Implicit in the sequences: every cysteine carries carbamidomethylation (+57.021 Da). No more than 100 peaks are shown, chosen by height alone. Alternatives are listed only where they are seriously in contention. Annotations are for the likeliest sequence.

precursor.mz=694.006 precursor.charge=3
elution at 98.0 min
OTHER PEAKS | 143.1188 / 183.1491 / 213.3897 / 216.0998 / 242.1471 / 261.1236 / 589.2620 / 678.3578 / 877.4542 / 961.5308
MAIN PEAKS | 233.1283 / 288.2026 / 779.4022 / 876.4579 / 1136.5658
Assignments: 216.0998 (b2+); 233.1283 (internal PY-CO); 261.1236 (internal PY); 288.2026 (y2+); 589.2620 (internal PTFQD); 678.3578 (y5+); 779.4022 (y6+); 876.4579 (y7+); 877.4542 (y7+ iso1); 1136.5658 (y9+)
Best candidate: NTLGIDASGDPYPTFQDLR 90%
Modifications: none
Monoisotopic mass: 2078.9909 Da
Share of listed intensity explained: 85%
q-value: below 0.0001
Observed mass: 2078.996 Da

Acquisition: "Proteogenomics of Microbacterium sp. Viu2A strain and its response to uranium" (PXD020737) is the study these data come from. The sample comes from Microbacterium sp. Shotgun proteomics of the bacterium Microbacterium sp. Viu2A exposed to 10 µM uranyl nitrate versus an unexposed control. Cells were sampled 30 min, 4 h and 24 h after exposure, and proteins were identified against a database derived from the strain's complete genome. Proteolysis: trypsin. Data acquired on Q Exactive HF.